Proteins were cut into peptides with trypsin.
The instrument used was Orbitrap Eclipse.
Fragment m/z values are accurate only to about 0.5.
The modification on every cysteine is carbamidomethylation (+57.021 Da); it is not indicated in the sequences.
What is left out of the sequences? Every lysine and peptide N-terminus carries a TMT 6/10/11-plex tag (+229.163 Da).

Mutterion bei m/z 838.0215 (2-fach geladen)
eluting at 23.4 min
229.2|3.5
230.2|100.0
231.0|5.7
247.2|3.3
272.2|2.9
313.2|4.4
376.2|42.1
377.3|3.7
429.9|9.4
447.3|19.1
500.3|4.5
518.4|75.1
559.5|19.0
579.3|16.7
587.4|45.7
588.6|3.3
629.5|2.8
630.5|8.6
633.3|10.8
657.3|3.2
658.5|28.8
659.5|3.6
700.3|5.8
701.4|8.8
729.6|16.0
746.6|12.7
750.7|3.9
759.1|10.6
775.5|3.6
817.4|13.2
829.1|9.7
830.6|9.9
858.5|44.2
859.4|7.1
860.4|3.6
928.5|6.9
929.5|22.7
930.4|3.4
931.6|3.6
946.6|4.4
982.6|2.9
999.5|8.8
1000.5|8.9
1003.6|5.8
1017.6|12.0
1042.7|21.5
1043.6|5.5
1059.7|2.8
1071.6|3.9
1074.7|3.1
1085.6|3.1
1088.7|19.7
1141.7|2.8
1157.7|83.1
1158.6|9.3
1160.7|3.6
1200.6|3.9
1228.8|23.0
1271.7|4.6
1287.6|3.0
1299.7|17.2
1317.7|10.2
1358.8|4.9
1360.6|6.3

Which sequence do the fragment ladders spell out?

At charge 2+, a precursor m/z of 838.0215 gives a neutral mass of 1674.028 Da.

The y ladder begins at 19.018 (water plus a proton) and is read from the C-terminus:
y1 376.2: +357.2 = K(+229.16)
y2 447.3: +71.1 = A
y3 518.4: +71.1 = A
y4 633.3: +114.9 = D
y5 746.6: +113.3 = L/I
y6 817.4: +70.8 = A
y7 946.6: +129.2 = E
y8 1017.6: +71.0 = A
y9 1088.7: +71.1 = A
What is left from the last y ion to MH+: 586.3 = K(+229.16) with the terminal +229.16

b series, read from the N-terminus, beginning at a proton (1.007):
b1 587.4: +586.4 = K(+229.16) with the terminal +229.16
b2 658.5: +71.1 = A
b3 729.6: +71.1 = A
b4 858.5: +128.9 = E
b6 1042.7: +184.2 = maybe A + L/I, or P + S; order not shown
b7 1157.7: +115.0 = D
b8 1228.8: +71.1 = A
b9 1299.7: +70.9 = A
Whole peptide (MH+, less water) minus the last b ion: 357.3 = K(+229.16)

Matched peptide: KAAEALDAAK. Calculated mass: 1674.028 Da. These steps cannot tell L from I.

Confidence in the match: 0.99
Annotated peaks: 376.2 (y1) | 377.3 (y1 M+1) | 447.3 (y2) | 518.4 (y3) | 559.5 (a1) | 579.3 (b7++) | 587.4 (b1) | 588.6 (b1 M+1) | 630.5 (a2) | 633.3 (y4) | 658.5 (b2) | 659.5 (b2 M+1) | 701.4 (a3) | 729.6 (b3) | 746.6 (y5) | 817.4 (y6) | 829.1 (prec-H2O++) | 830.6 (a4) | 858.5 (b4) | 859.4 (b4 M+1) | 928.5 (y7-H2O) | 929.5 (b5 or y7-NH3) | 946.6 (y7) | 999.5 (y8-H2O) | 1017.6 (y8) | 1042.7 (b6) | 1043.6 (b6 M+1) | 1071.6 (y9-NH3) | 1088.7 (y9) | 1157.7 (b7) | 1158.6 (b7 M+1) | 1228.8 (b8) | 1271.7 (a9) | 1299.7 (b9)